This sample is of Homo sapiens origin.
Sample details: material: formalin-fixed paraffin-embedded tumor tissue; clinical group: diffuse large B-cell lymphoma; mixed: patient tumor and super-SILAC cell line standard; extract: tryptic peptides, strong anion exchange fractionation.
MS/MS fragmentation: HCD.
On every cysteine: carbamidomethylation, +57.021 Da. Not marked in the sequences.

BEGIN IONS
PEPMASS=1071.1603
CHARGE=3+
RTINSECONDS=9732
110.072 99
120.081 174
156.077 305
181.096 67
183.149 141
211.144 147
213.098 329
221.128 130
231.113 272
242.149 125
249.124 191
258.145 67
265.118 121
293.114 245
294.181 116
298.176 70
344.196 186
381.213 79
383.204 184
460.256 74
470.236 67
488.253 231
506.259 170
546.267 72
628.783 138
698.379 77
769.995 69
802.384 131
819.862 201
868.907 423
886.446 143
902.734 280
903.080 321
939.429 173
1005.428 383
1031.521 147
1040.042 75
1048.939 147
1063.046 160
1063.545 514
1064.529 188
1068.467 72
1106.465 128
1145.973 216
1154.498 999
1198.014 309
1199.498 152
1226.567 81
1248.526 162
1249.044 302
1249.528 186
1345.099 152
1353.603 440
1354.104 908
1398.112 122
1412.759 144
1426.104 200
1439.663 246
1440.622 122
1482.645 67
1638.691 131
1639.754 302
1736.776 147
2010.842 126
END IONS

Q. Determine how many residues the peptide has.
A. The peptide is 31 residues long.

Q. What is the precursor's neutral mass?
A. It comes to 3210.459 Da, via (m/z − 1.00728) × 3.

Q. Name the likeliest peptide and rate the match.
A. {"FTLGSPLTSPGGSPGGCPGEETWHQQYGLGH": 0.99}

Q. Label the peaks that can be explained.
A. y22++ at 1154.498, y26++ M+1 at 1354.104, y26++ at 1353.603, y18++ at 1005.428, y2 at 213.098, y23++ at 1198.014, y1 at 156.077, b2-H2O at 231.113, b5-H2O at 488.253, y22-NH3++ at 1145.973, y14++ at 819.862, b2 at 249.124, b3-H2O at 344.196, y4 at 383.204, imm(F) at 120.081, y8 at 939.429, b5 at 506.259, y24++ at 1248.526, y26-NH3++ at 1345.099, y19++ at 1048.939, int(PL) at 211.144, int(PL-CO) at 183.149, y7 at 802.384, a2 at 221.128, imm(H) at 110.072, y10 at 1226.567, b7-H2O at 698.379, y5 at 546.267, y20-H2O++ at 1068.467, int(SPL) at 298.176, int(LGS) at 258.145

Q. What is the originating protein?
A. Nuclear factor of activated T-cells, cytoplasmic 3 (NFATC3, Q12968), residues 203 to 233.